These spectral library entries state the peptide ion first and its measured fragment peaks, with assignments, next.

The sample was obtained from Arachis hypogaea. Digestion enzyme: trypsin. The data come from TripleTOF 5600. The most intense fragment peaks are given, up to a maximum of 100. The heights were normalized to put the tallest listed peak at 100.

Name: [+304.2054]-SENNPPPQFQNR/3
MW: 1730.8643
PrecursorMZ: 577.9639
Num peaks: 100
110.064 22
126.051 10
136.070 11
141.095 15
143.093 13
145.098 13
147.103 14
153.100 13
159.095 12
161.103 8
162.087 8
163.104 13
175.112 17
195.102 9
201.176 42
203.178 8
219.189 28
221.188 10
226.115 17
272.130 9 y2-NH3+
305.203 23
323.089 5
323.172 6 internal PPQ
323.219 32
324.132 4
362.236 17
364.253 8 a1+
366.144 6
373.185 5 internal PQF
374.220 14
374.239 17
387.177 9
392.243 36 b1+
395.210 16 y6++
418.169 5
420.207 8
443.243 5
451.301 10
451.334 5
461.300 4
470.243 4 internal PPQF
492.761 5
493.286 8 a2+
502.239 6
503.276 10 b2-H2O+
505.274 5
518.244 4
521.282 32 b2+
532.241 7
547.277 8
558.326 4
564.289 21 y4+
590.315 6
607.338 9 a3+
612.325 5
617.336 5
618.322 5
634.351 6
635.296 4
635.330 38 b3+
635.356 14
636.317 8
642.364 4
652.378 4
675.344 8
692.350 20 y5+
704.342 5
704.363 14
713.336 4
714.371 5
721.340 4
721.380 11 a4+
729.372 5
730.356 8
732.333 20
732.354 16 b4-NH3+
734.377 4
749.372 62 b4+
749.375 6
749.435 5
750.359 8
750.392 12
751.379 4
772.372 10 y6-NH3+
789.413 100 y6+
789.446 26
790.393 25
800.417 5
826.423 4
833.431 5
846.445 5
869.424 8 y7-NH3+
886.441 17
886.449 21
886.456 29 y7+
886.473 96
983.487 18
983.521 30 y8+
984.555 6
1063.542 7
ID confidence: 99%

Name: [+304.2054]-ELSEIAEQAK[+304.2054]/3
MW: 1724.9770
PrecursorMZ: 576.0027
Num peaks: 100
102.050 9
110.067 16
129.061 5
129.098 5
136.070 9
141.088 7
143.099 18
145.099 19
147.105 12
173.088 14
183.108 11
187.120 11
199.066 5
201.083 11
201.120 8
201.178 39
203.180 14
219.131 13
219.189 33
221.190 11
229.115 13
233.129 11
240.096 8
244.143 5
259.087 5
272.158 7
284.121 6
290.150 8
305.208 17
316.702 7
323.219 6
324.131 6
328.109 5
374.233 13
376.240 8
376.252 5
392.231 7
392.247 13
434.256 38 b1+
450.321 5
451.318 63 y1+
475.314 7
485.299 8
487.318 5
503.316 8
505.309 6
505.336 19 y2-NH3+
508.341 27
521.359 5
522.358 36 y2+
523.352 5
547.323 11
547.341 17 b2+
547.359 11
574.390 14
602.360 6
602.380 19
602.401 16
605.403 5
607.419 5
616.339 5
616.365 14 b3-H2O+
632.391 5
633.387 8 y3-NH3+
633.393 87
634.377 12 b3+
650.407 8 y3+
650.424 8
664.440 12
673.466 8
715.454 10
715.474 22
715.500 12
732.451 6
732.463 25
732.491 7
735.413 8
745.414 16 b4-H2O+
762.415 6
763.425 100 b4+
779.457 5 y4+
779.486 6
850.519 6
861.473 7
861.507 16
861.540 8
876.500 7 b5+
876.507 23
876.547 11
903.547 6
932.513 6
932.544 19
932.573 6
947.531 9 b6+
947.565 12
996.573 8
1076.589 5 b7+
1132.652 6
1323.691 8
1724.950 7
ID confidence: 99%

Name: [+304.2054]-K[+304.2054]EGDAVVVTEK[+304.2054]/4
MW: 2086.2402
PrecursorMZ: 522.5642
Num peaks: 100
110.067 9
130.077 6
141.090 15
143.095 15
145.103 10
147.106 12
153.104 9
161.105 8
201.176 44
203.176 11
205.184 8
219.187 32
221.190 22
223.195 8
231.101 9
257.090 9
259.090 8
304.220 4
305.206 18
319.163 7
322.239 4
323.229 4
340.147 4
342.158 5
344.159 5
369.271 4
388.251 4
388.285 6
405.275 4
427.181 4
433.288 9
433.765 7
433.786 9 b2++
445.214 4
450.315 4
451.293 13
451.315 65 y1+
451.340 4
470.812 4
519.301 5
520.291 15
537.332 4
541.313 6
541.827 6
546.310 4 b5-H2O++
554.820 7
555.342 8
555.838 12
562.354 7 y2-H2O+
562.375 4
579.368 3
580.342 14
580.365 24 y2+
590.345 4
590.844 7
595.417 4
604.364 7
604.877 21
614.378 4
637.381 4
640.399 5
645.408 4
654.392 22 b7++
654.417 4
654.877 6
654.910 16
663.406 5 y3-H2O+
681.385 21
681.409 37 y3+
681.444 11
703.936 5 b8++
734.396 8
737.500 21 b1+
737.531 4
745.450 4 b9-H2O++
780.446 4
780.475 7 y4+
780.494 8
780.515 4
805.441 8
820.409 4
879.558 6 y5+
890.501 4
892.505 4
896.524 4
904.494 7
940.579 6
966.614 8
988.534 4
1006.596 4
1020.591 7 b4-H2O+
1038.585 100 b4+
1038.630 49
1038.642 4
1080.647 8
1109.624 87
1109.652 7 b5+
1180.717 32 a6+
1208.694 69
1208.717 4 b6+
ID confidence: 99%